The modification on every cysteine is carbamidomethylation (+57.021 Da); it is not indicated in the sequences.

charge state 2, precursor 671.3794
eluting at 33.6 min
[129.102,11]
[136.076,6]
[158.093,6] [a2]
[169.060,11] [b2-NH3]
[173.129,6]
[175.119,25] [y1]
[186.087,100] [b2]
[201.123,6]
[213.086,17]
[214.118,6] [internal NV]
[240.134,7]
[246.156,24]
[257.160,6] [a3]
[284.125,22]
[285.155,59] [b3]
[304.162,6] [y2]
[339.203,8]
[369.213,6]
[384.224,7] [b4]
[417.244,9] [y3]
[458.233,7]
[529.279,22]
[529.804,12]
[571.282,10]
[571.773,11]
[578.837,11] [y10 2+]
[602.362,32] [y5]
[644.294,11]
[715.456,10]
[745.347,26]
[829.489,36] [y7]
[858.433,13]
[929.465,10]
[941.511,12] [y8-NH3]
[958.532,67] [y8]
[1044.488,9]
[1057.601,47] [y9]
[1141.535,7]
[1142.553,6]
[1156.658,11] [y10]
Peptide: ANVVENLGKLER (near certain)
Calculated mass: 1340.7412 Da | Mass error: +2.3 ppm | Explained intensity: 63% | Bond coverage: 8 of 11 | Measured neutral mass: 1340.744 Da | Order not fixed by the main ion series: A1-N2, N6-L7, G8-K9

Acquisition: The origin of the sample is Burkholderia sp. H5.7(2011). Sample details: strain: SRS-46; genome: SAMN08567954; material: cells; treatment: uranyl nitrate; dose: 1000 µM uranium; time: 1 day; medium: 4 M medium with 0.04% yeast extract. Proteolysis was carried out with trypsin. MS used: Q Exactive.